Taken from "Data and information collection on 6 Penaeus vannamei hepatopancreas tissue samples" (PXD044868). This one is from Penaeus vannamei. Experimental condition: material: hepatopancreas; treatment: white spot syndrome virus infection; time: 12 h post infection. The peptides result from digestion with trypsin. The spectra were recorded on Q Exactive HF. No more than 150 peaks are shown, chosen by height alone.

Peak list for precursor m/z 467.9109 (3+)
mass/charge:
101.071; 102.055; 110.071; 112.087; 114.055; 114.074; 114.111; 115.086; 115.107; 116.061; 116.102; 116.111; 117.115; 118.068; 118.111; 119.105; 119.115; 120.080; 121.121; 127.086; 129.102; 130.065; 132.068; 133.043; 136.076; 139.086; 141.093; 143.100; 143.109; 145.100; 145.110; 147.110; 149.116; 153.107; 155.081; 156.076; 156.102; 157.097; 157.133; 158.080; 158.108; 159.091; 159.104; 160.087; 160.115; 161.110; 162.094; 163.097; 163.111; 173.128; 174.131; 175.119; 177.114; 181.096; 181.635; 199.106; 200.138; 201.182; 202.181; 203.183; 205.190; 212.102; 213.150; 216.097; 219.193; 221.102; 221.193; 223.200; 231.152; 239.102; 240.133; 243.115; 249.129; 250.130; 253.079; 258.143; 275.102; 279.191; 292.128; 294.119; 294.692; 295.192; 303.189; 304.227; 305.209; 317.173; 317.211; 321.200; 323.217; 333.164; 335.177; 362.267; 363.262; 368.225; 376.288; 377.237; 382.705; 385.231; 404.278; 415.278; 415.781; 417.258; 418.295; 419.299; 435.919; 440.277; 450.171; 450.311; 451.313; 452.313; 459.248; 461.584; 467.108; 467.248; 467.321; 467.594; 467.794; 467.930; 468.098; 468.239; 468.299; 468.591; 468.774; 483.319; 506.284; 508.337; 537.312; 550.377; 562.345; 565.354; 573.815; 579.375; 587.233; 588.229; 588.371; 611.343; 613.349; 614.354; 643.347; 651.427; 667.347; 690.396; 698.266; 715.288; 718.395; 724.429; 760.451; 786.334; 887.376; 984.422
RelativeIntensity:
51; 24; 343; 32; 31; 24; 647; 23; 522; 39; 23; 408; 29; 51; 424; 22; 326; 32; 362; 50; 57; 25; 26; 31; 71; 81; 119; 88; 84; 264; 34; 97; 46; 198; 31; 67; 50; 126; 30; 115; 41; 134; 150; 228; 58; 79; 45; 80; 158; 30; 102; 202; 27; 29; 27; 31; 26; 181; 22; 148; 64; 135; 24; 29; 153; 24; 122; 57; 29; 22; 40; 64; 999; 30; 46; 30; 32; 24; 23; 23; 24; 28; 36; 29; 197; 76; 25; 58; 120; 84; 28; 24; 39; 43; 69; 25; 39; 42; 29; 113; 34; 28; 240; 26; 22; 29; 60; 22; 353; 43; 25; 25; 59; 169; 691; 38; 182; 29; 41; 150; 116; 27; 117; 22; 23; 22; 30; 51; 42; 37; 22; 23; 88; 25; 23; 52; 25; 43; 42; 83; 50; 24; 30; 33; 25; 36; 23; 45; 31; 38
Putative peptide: [iTRAQ8plex]-IPTAQHC[Carbamidomethyl]DR
Certainty: 90%
PTMs: an iTRAQ 8-plex tag on the N-terminus and carbamidomethylation on C7; Chemical formula: C51[13C]7H96N19[15N]O18S; Monoisotopic mass: 1400.7137 Da; Precursor mass error: -2.0 ppm; Cleavages seen: 7 of 8; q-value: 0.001; Precursor neutral mass: 1400.711 Da; Peptide ends: one end was not made by the enzyme; Residues whose order the peaks leave open: C7-D8
Fragment assignments:
114.111: tag reporter
115.107: tag reporter
118.111: tag reporter
116.111: tag reporter
121.121: tag reporter
110.071: imm(H)
119.115: tag reporter
418.295: b1
175.119: y1
587.233: y4
450.171: y3
101.071: imm(Q)
786.334: y6
984.422: y8
715.288: y5
112.087: imm(R-NH3)
133.043: imm(C(cam))
887.376: y7
698.266: y5-NH3
117.115: tag reporter
419.299: b1 13C
116.102: tag reporter
294.119: y4^2
119.105: tag reporter